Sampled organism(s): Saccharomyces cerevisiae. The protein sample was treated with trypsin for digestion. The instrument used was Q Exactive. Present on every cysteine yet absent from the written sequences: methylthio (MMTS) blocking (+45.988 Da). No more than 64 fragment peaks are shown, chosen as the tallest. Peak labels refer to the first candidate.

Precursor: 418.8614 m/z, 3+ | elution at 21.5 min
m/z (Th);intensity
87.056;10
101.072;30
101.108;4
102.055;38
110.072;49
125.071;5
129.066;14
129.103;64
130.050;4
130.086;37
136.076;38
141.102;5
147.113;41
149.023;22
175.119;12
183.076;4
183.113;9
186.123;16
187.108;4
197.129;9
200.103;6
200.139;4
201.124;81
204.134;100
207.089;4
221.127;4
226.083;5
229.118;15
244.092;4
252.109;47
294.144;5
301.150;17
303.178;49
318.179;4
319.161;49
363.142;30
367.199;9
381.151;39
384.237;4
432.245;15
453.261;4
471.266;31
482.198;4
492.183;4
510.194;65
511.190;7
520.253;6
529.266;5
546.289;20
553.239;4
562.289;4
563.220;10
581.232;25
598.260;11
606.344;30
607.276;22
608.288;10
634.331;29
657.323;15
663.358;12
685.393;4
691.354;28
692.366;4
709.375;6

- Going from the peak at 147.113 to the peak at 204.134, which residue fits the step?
  Between the peaks lies a gap of 57.021, matching glycine (G), for which the residue mass is 57.021.

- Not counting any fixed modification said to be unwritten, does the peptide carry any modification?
  Reportable modification: yes; deamidation on N9.

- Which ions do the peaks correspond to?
  87.056  immonium N
101.072  immonium Q
101.108  immonium K
102.055  immonium E
110.072  immonium H
129.103  y1-H2O
130.086  y1-NH3
147.113  y1
186.123  y2-H2O
187.108  y2-NH3
200.103  internal AQ
201.124  internal LN(+0.98)-CO
204.134  y2
226.083  internal NE-H2O
229.118  internal LN(+0.98)
244.092  internal NE
252.109  b2
301.150  y3-H2O
319.161  y3
363.142  b3-H2O
381.151  b3
432.245  y4
482.198  a4
492.183  b4-H2O
510.194  b4
529.266  y5-NH3
546.289  y5
553.239  a5
563.220  b5-H2O
581.232  b5
657.323  y6-NH3

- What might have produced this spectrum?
  HNEEAQNLN(+0.98)GK, probability 99%